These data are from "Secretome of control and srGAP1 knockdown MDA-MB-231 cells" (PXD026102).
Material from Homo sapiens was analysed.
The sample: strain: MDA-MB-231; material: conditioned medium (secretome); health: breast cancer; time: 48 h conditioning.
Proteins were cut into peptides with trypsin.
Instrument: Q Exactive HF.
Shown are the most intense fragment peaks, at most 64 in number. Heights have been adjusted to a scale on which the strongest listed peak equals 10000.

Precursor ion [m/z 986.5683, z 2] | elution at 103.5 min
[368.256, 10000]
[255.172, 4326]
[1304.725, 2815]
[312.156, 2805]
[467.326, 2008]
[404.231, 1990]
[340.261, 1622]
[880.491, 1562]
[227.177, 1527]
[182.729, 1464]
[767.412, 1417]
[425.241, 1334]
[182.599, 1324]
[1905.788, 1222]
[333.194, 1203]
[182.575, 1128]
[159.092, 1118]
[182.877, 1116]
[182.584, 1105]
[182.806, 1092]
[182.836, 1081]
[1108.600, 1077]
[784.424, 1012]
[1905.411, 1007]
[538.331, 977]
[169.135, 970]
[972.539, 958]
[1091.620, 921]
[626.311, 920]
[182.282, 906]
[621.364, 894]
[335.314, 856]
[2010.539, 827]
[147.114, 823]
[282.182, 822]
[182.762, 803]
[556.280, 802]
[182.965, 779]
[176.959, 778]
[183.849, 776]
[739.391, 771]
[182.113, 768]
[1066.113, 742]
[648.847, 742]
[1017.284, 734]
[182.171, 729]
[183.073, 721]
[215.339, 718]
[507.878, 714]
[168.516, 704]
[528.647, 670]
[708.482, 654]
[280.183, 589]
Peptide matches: {"[+27.9949]-LLIVSNPVDILTYVAWK": "80%", "[+27.9949]-LIIVSNPVDILTYVAWK": "10%"}
Mass alone cannot separate the I and L versions.
Neutral mass: 1971.122 Da
Fragment matches, taking the likeliest candidate: {"147.114": "y1+", "159.092": "Imm-W", "227.177": "a2+", "255.172": "b2+", "312.156": "internal PVD", "333.194": "y2+", "340.261": "a3+", "368.256": "b3+", "404.231": "y3+", "425.241": "internal PVDI", "467.326": "b4+", "767.412": "y6+", "880.491": "y7+", "1108.600": "y9+", "1304.725": "y11+"}